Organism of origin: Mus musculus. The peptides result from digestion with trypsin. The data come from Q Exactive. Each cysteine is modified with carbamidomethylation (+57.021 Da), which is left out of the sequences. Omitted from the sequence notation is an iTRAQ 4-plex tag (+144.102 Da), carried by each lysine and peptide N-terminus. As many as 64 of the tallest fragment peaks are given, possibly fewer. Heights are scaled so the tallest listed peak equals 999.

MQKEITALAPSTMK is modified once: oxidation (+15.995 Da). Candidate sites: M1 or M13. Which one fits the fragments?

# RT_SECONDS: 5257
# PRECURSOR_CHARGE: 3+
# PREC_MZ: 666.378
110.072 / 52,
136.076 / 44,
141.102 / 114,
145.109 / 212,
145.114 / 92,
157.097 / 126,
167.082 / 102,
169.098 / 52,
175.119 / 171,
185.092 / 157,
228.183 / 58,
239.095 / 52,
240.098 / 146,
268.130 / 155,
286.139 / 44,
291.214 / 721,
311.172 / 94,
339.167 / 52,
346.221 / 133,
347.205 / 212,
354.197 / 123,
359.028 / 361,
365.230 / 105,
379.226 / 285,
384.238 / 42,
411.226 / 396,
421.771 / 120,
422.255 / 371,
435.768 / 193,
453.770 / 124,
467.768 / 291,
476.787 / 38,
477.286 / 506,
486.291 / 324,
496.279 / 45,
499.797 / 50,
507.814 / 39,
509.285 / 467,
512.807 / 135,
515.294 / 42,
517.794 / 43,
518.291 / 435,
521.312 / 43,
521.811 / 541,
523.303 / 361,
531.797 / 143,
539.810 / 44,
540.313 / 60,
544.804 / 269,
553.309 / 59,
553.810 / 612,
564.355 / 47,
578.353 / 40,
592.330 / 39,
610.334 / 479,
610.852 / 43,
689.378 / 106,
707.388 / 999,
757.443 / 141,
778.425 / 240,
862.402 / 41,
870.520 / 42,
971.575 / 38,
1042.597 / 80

The modification sits at M1, so the peptide is M(ox)QKEITALAPSTMK. Placement on M1 fits b7(2+) at 553.810, y4 at 610.334 and y5 at 707.388; placement on M13 does not.

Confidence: 0.99
Peak labels:
* 141.102 = int(AP-CO)
* 145.109 = intact tag
* 157.097 = int(PS-CO)
* 167.082 = int(PS-H2O)
* 169.098 = int(AP)
* 185.092 = int(PS)
* 268.130 = int(PST-H2O)
* 286.139 = int(PST)
* 291.214 = y1
* 354.197 = y5(2+)
* 411.226 = b4(2+)
* 422.255 = y2
* 467.768 = b5(2+)
* 509.285 = b6-H2O(2+)
* 518.291 = b6(2+)
* 523.303 = y3
* 544.804 = b7-H2O(2+)
* 553.810 = b7(2+)
* 592.330 = y4-H2O
* 610.334 = y4
* 689.378 = y5-H2O
* 707.388 = y5
* 757.443 = b4-CH4SO
* 778.425 = y6
* 971.575 = b6-CH4SO